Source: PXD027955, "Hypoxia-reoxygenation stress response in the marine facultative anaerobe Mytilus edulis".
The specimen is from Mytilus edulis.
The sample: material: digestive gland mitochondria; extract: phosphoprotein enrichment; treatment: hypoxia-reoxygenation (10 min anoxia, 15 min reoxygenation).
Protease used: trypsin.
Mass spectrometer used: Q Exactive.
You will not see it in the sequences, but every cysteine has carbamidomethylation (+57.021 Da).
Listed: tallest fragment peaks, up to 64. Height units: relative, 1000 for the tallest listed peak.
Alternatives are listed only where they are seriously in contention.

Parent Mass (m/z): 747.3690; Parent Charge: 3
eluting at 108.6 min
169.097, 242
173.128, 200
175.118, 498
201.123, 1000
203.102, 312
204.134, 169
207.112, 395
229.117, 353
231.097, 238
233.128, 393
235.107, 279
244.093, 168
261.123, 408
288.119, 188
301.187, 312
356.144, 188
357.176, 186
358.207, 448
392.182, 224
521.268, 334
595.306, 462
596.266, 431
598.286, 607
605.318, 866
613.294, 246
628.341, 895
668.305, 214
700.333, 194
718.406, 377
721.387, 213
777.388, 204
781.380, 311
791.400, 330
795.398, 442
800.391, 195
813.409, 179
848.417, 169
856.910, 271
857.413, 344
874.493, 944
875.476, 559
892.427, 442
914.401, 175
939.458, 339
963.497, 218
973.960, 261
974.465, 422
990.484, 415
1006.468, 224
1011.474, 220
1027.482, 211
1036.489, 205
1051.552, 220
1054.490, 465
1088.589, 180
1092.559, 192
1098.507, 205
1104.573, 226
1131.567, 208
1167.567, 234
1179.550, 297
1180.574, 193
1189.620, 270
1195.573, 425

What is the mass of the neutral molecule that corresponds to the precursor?
A neutral mass of 2239.085 Da follows from (m/z − 1.00728) × 3.

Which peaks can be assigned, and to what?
{"204.134": "y2", "301.187": "y3", "358.207": "y4", "521.268": "y5", "668.305": "y6", "939.458": "y9", "1054.490": "y10", "1167.567": "y11", "613.294": "b5", "813.409": "b7", "990.484": "y10-CH4SO", "596.266": "b5-NH3", "795.398": "b7-H2O", "357.176": "LNE internal", "392.182": "YID internal"}

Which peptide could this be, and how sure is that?
QQLNEISPYIDGTLM(ox)YGPGK
Probability: 99%

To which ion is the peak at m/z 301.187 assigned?
For m/z 301.187, the assignment is y3: the last 3 residues (PGK), charge 1+.

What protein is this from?
NAD(P)H oxidase (H2O2-forming) (MEDL_7909, A0A8S3QDP3), residues 159 to 178.